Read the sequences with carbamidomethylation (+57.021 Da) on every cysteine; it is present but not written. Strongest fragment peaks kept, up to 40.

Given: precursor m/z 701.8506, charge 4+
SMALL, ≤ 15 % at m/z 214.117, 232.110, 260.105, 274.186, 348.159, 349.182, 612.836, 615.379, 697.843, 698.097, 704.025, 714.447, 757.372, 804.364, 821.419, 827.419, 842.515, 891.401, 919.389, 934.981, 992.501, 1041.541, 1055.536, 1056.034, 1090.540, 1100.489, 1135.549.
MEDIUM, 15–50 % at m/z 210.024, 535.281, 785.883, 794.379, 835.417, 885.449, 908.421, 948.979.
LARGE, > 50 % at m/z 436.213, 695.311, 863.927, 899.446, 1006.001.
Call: RLLEGEEQRLCEGVGAVNVCVSSSR [99%]
Mods: only the fixed ones | Molecular formula: C113H194N38O41S2 | Calculated monoisotopic mass: 2803.3705 Da | Intensity explained: 82% | Bond coverage: 13 of 24 | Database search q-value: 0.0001 | Order not shown by the fragments: R1-E7, Q8-L10, C11-E12, S23-R25
Ions assigned: 214.117 (int(VN)); 232.110 (int(VC-CO)); 260.105 (int(VC)); 348.159 (y6^2+); 349.182 (y3); 436.213 (y4); 535.281 (y5); 612.836 (b10^2+); 695.311 (y6); 704.025 (b19^3+); 757.372 (b12^2+); 785.883 (b13^2+); 794.379 (y7); 827.419 (b7); 835.417 (b14^2+); 863.927 (b15^2+); 891.401 (y8-NH3); 899.446 (b16^2+); 908.421 (y8); 948.979 (b17^2+); 1006.001 (b18^2+); 1055.536 (b19^2+); 1056.034 (b19^2+ isotope); 1135.549 (y11)

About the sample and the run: The study covers Homo sapiens and Mus musculus. The proteins had been digested by trypsin. Which instrument? Q Exactive.